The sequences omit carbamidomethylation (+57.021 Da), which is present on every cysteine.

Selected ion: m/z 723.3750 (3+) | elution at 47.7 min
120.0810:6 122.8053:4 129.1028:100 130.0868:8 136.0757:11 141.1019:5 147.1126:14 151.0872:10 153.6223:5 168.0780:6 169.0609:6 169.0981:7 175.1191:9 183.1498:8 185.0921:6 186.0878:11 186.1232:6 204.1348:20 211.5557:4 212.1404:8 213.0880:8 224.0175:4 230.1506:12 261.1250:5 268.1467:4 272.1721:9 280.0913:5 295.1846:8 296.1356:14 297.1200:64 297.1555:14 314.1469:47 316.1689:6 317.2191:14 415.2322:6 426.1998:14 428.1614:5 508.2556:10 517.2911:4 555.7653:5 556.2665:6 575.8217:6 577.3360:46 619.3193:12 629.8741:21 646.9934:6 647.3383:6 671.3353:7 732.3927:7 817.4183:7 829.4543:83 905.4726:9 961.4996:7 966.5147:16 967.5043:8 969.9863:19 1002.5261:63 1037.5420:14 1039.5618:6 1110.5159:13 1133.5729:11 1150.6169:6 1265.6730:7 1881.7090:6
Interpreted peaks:
* 175.1191 = y1 +R
* 619.3193 = y5
* 732.3927 = y6 +I
* 829.4543 = y7 +P
* 415.2322 = y7^2
* 966.5147 = y8 +H
* 1037.5420 = y9 +A
* 1150.6169 = y10 +I
* 575.8217 = y10^2
* 1265.6730 = y11 +D
* 969.9863 = y17^2
* 646.9934 = y17^3
* 230.1506 = b2 +KT
* 212.1404 = b2-H2O
* 120.0810 = immonium F
Call: KTPDGEFKDIAHPINTQTR, 99%
PTMs: none
Calculated mass: 2167.1022 Da
Share of listed intensity explained: 24%
Cleavages seen: 9 of 18
Observed mass: 2167.103 Da

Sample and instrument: The proteins had been digested by trypsin. How were the spectra acquired? On Q Exactive, using HCD.